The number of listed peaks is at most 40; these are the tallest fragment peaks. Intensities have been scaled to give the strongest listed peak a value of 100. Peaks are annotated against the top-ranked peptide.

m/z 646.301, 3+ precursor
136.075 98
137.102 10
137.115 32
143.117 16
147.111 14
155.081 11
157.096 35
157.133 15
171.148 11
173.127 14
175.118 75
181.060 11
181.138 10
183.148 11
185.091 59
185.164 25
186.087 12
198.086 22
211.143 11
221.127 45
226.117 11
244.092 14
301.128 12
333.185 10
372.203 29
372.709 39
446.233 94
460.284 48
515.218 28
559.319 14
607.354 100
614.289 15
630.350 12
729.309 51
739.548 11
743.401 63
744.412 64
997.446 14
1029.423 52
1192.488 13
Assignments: 607.35 (y(5)+), 136.08 (imm. Y), 175.12 (y(1)+), 744.41 (y(6)+), 1029.42 (b(9)+), 729.31 (b(6)+), 460.28 (y(4)+), 372.71 (y(6)++), 515.22 (b(4)+), 614.29 (b(5)+), 244.09 (internal-NE), 1192.49 (b(10)+), 301.13 (internal-YH), 186.09 (internal-GQ)
Best match: RDNEVDGQDYHFVVSR via the M+1 peak - probable, 90%
Mods: none; Formula: C82H122N26O29; Explained intensity: 50%; Bonds covered: 8 of 15; Protein: Disks large homolog 3 (DLG3, Q92796); Organism: Homo sapiens; Measured neutral mass: 1935.881 Da (M+1 peak)

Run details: Sample species: Homo sapiens. The proteins underwent trypsin digestion. Fragmentation mode: HCD.